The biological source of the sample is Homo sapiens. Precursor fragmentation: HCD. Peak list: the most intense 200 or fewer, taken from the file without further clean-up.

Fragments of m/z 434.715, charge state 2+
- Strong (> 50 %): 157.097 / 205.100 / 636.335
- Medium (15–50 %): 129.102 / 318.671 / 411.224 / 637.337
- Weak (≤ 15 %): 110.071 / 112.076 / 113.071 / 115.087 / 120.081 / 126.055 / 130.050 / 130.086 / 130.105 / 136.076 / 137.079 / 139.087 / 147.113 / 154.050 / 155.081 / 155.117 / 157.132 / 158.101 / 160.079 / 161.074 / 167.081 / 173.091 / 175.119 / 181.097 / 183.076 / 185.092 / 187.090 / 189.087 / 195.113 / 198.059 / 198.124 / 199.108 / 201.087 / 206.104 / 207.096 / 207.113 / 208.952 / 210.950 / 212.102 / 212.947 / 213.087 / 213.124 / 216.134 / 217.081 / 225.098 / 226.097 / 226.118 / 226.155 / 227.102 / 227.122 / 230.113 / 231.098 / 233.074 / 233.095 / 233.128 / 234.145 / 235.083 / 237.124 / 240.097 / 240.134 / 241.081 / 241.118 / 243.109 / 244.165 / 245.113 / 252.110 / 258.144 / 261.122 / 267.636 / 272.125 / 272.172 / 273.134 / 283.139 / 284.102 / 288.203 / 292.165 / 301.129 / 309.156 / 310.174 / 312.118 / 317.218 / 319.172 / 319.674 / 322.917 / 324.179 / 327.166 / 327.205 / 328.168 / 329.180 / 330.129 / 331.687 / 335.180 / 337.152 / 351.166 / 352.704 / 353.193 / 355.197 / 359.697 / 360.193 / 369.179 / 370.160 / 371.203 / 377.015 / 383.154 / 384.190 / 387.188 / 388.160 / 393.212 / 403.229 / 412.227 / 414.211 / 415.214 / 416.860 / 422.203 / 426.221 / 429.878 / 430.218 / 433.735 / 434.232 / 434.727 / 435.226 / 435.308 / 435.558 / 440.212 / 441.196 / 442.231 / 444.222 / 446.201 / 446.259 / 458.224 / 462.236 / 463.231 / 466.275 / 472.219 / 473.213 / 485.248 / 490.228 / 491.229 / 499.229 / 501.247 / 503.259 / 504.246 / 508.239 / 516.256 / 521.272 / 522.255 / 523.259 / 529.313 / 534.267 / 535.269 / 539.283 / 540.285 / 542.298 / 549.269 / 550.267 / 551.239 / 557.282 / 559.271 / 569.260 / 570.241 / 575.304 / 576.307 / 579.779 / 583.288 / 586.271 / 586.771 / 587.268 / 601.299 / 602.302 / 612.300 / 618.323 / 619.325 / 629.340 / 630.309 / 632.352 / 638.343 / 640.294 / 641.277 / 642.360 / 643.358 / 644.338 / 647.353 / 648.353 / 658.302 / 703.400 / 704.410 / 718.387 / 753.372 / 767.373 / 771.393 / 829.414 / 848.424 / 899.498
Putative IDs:
1. TMPQTYK, confident
Formula: C38H61N9O12S
Calculated monoisotopic mass: 867.4160 Da
Matched intensity: 54%
Cleavages seen: 6 of 6
Source protein: H2.0-like homeobox protein (HLX, Q14774)
Taxon: Homo sapiens
Stretches of unproven order: none
Matched peaks: y1-H2O 129.102; y1-NH3 130.086; y1-H2O 13C 130.105; imm. Y 136.076; imm. Y 13C 137.079; y1 147.113; internal-PQ-CO 198.124; a2 205.100; a2 13C 206.104; internal-QT-H2O 212.102; internal-PQ 226.118; internal-PQ 13C 227.122; internal-QT 230.113; b2 233.095; y2-H2O 292.165; internal-PQT-H2O 309.156; y2 310.174; y5++ 318.671; y5++ 13C 319.172; y5++ 13C2 319.674; internal-PQT 327.166; internal-PQT 13C 328.168; y6++ 384.190; y3-H2O 393.212; y3 411.224; y3 13C 412.227; internal-PQTY 490.228; internal-PQTY 13C 491.229; y4-H2O 521.272; y4-NH3 522.255; y4-NH3 13C 523.259; y4 539.283; y4 13C 540.285; y5-H2O 618.323; y5-H2O 13C 619.325; y5 636.335; y5 13C 637.337; y5 13C2 638.343; y6 767.373